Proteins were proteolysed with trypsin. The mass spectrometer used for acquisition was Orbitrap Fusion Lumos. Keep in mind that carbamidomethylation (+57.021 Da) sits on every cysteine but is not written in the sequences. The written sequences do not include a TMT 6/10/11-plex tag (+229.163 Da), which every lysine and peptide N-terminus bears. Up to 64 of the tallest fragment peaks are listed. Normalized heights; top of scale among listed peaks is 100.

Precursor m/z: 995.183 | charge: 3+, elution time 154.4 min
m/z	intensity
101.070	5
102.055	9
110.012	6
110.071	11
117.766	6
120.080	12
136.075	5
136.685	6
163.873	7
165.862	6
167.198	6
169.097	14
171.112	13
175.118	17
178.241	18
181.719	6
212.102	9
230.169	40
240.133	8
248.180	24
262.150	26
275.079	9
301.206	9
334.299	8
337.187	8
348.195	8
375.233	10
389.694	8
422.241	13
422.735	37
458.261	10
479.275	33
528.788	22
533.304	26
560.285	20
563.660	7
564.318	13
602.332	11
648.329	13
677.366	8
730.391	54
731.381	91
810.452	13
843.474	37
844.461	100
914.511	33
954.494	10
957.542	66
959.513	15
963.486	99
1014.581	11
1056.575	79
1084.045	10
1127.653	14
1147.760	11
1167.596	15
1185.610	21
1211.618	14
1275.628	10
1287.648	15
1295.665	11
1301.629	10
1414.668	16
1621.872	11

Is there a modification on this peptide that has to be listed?
No modifications to list.

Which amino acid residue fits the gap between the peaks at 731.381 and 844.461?
The gap comes to 113.080. The residue that fits is leucine or isoleucine (L/I), residue mass 113.084.

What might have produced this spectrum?
EATAEILVAVEDVNDEPPTLDSASLR
ID confidence: 0.98

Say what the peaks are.
102.055 -> E immonium, 171.112 -> int VA, 175.118 -> y1, 230.169 -> tag ion, 375.233 -> y3, 422.735 -> y8-18^2, 528.788 -> y10^2, 533.304 -> y5, 602.332 -> b4, 648.329 -> y6, 731.381 -> b5, 844.461 -> b6, 957.542 -> b7, 959.513 -> y9, 1056.575 -> y10, 1127.653 -> b9, 1167.596 -> y11-18, 1185.610 -> y11, 1414.668 -> y13

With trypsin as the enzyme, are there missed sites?
No missed cleavages.

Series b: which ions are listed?
b4, b5, b6, b7 and b9.